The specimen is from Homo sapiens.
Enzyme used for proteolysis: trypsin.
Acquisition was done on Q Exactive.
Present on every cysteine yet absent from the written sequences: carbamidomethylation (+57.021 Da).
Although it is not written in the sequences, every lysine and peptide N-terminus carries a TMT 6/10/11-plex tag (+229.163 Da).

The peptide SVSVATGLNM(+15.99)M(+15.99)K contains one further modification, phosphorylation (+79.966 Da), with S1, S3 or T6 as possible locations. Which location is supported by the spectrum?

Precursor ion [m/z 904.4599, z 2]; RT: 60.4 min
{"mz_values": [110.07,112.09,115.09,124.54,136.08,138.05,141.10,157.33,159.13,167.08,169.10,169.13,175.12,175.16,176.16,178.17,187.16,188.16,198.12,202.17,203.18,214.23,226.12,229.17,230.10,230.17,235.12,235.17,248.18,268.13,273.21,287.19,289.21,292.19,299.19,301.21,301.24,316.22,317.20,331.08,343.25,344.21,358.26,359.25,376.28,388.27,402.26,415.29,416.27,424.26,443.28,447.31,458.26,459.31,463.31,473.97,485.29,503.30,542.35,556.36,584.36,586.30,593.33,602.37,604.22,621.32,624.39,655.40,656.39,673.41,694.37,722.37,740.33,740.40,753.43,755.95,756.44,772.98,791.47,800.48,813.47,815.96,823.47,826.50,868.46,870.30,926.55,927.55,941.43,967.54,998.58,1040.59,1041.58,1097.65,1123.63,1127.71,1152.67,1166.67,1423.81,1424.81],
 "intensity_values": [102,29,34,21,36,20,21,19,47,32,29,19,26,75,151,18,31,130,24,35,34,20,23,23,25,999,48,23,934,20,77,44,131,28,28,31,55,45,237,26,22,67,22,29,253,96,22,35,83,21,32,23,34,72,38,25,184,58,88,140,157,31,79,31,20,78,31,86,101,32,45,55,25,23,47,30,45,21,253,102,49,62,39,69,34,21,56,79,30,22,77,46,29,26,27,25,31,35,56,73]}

The modification resides on T6; written in full, SVSVAT(+79.97)GLNM(+15.99)M(+15.99)K. Putting the modification on T6 matches b3 at 503.30, b4 at 602.37 and b5 at 673.41; putting it on S3 does not. It is T6, and not S1, that fits b1 at 317.20, b2 at 416.27 and b3 at 503.30.

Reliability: 98%
Ions assigned: 230.17 (intact tag); 289.21 (a1); 317.20 (b1); 358.26 (y1-H2O); 359.25 (y1-NH3); 376.28 (y1); 388.27 (a2); 416.27 (b2); 459.31 (y2-CH4SO); 485.29 (b3-H2O); 503.30 (b3); 584.36 (b4-H2O); 602.37 (b4); 655.40 (b5-H2O); 673.41 (b5); 756.44 (b6-H3PO4); 813.47 (b7-H3PO4); 926.55 (b8-H3PO4); 1040.59 (b9-H3PO4)